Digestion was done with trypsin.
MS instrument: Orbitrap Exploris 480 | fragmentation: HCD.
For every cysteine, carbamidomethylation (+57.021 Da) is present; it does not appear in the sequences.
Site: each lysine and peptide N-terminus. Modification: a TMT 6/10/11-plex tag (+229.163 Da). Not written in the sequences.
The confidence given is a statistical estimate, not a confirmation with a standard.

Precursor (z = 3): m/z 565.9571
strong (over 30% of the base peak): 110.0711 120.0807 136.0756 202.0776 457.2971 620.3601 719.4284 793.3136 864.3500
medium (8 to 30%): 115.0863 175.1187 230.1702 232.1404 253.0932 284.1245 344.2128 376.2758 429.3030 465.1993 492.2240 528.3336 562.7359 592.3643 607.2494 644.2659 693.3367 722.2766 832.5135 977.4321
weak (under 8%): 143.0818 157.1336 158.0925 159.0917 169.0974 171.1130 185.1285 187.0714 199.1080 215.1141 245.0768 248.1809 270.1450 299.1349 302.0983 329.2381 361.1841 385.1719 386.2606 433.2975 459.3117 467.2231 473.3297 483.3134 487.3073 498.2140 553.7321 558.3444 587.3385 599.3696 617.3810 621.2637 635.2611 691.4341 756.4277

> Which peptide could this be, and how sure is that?
NLYVIAADDMEGR
Confidence: 99%
Lower-ranked matches: -

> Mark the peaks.
175.1187 → y(1)
232.1404 → y(2)
361.1841 → y(3)
492.2240 → y(4)
607.2494 → y(5)
722.2766 → y(6)
793.3136 → y(7)
864.3500 → y(8)
977.4321 → y(9)
344.2128 → b(1)
457.2971 → b(2)
620.3601 → b(3)
719.4284 → b(4)
832.5135 → b(5)
158.0925 → y(1)-NH3
215.1141 → y(2)-NH3
429.3030 → a(2)
592.3643 → a(3)
691.4341 → a(4)
115.0863 → int AA-CO
143.0818 → int AA
157.1336 → int IA-CO
185.1285 → int IA
187.0714 → int AD
302.0983 → int ADD
136.0756 → immonium Y
230.1702 → whole tag

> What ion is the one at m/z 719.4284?
The annotation at m/z 719.4284 is b(4), which stands for the first 4 residues (NLYV), charge 1+.